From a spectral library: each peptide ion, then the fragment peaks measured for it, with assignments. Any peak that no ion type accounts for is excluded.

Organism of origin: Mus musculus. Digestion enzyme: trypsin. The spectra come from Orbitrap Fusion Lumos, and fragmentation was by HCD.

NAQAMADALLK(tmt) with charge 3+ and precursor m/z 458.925
- 376.275 (1000) y1
- 489.359 (912) y2
- 314.146 (182) b3
- 385.183 (160) b4
- 230.170 (150) tag ion
- 602.443 (116) y3
- 200.103 (76) internal AQ
- 158.092 (74) a2
- 499.197 (73) b5-NH3
- 186.087 (64) b2
- 297.119 (58) b3-NH3
- 368.156 (53) b4-NH3
- 318.112 (44) internal MAD
- 516.223 (43) b5
- 187.071 (41) internal AD
- 203.085 (38) internal AM
- 673.480 (37) y4
- 175.090 (35) internal AM-CO
- 271.140 (33) internal AQA
- 570.233 (32) b6-NH3
- 258.108 (32) internal ADA
- 389.149 (29) internal AMAD
- 702.286 (27) b7
- 359.249 (25) y1-NH3
- 331.143 (25) internal QAM
- 685.260 (23) b7-NH3
- 788.505 (19) y5
- 296.135 (18) b3-H2O
- 859.542 (17) y6
- 172.108 (17) internal AQ-CO
- 587.260 (16) b6
ID confidence: 0.99

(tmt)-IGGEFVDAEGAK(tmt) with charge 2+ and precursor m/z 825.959
- 230.170 (1000) tag ion
- 376.276 (249) y1
- 504.335 (234) y3
- 947.503 (230) b7
- 704.413 (222) y5
- 586.340 (168) b4
- 315.259 (163) a1
- 343.254 (155) b1
- 733.408 (121) b5
- 819.440 (81) y6
- 558.345 (70) a4
- 1308.661 (67) y11
- 633.377 (65) y4
- 833.480 (62) b6 M+1
- 832.475 (62) b6
- 447.313 (61) y2
- 400.275 (59) b2
- 646.325 (57) y11-NH3++
- 457.298 (55) b3
- 1018.539 (51) b8
- 919.512 (48) a7
- 817.453 (48) prec-NH3++
- 120.081 (41) imm(F)
- 918.512 (39) y7
- 1147.580 (38) b9
- 804.481 (33) a6
- 1065.574 (33) y8
- 244.092 (24) internal GGE
- 1204.605 (23) b10
ID confidence: 0.99